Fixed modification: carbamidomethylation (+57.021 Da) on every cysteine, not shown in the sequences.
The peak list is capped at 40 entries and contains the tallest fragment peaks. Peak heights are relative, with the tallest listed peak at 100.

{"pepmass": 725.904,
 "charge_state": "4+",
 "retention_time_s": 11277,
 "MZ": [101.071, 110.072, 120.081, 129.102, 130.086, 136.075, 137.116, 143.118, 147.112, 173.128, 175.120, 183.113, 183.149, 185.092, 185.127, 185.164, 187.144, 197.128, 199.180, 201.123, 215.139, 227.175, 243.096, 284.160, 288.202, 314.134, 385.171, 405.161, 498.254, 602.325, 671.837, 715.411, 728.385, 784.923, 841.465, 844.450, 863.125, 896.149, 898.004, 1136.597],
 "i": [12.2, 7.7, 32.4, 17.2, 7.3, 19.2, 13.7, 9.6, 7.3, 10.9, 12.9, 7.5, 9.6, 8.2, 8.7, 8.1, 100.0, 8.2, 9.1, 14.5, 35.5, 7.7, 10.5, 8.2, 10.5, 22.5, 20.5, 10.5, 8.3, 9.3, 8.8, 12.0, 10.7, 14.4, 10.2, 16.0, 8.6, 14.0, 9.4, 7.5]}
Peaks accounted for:
175.120 → y1 +R
288.202 → y2 +L
602.325 → y5 +ANE
715.411 → y6 +L
844.450 → y7 +E
1136.597 → y19^2
863.125 → y22^3 +TTL
896.149 → y23^3 +V
215.139 → b2 +TI
197.128 → b2-18
187.144 → a2
173.128 → int(VT-28)
183.113 → int(VT-18)
185.127 → int(LA)
201.123 → int(VT)
101.071 → Q immonium
Top hit: TIVTTLQDSIRKVTEENKELANELR, 0.90
Formula: C123H214N36O44 | Taxon: Homo sapiens | Precursor neutral mass: 2899.587 Da | Residues whose order the peaks leave open: T1-I2, T4-L6, Q7-K18, A21-E23

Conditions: Organism: Homo sapiens. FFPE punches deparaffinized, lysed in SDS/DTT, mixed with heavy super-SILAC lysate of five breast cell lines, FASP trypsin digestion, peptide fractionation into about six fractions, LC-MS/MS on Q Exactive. Digest: trypsin. Fragmentation mode: HCD.